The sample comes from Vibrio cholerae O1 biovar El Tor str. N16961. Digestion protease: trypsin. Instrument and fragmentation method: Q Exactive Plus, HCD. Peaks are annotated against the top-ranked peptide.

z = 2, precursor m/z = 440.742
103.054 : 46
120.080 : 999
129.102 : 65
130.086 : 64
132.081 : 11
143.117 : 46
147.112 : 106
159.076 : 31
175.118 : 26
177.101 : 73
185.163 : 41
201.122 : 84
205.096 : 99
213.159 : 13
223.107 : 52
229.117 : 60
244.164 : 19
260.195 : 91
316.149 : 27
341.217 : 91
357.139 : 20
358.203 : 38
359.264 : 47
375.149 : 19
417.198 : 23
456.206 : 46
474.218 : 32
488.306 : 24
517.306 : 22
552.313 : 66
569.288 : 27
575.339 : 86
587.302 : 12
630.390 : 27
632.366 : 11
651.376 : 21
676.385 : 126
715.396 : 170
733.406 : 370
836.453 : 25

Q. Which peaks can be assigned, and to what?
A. 147.112 (y1), 260.195 (y2), 359.264 (y3), 488.306 (y4), 575.339 (y5), 676.385 (y6), 733.406 (y7), 205.096 (b2), 129.102 (y1-H2O), 130.086 (y1-NH3), 715.396 (y7-H2O), 358.203 (y7-H2O^2), 177.101 (a2), 159.076 (internal GT), 185.163 (internal VL-CO), 201.122 (internal EV-CO), 213.159 (internal VL), 229.117 (internal EV), 316.149 (internal SEV), 375.149 (internal GTSE), 417.198 (internal TSEV), 120.080 (imm(F))

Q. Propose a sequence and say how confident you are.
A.
1. FGTSEVLK, probability 99%

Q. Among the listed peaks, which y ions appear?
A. y1, y2, y3, y4, y5, y6 and y7.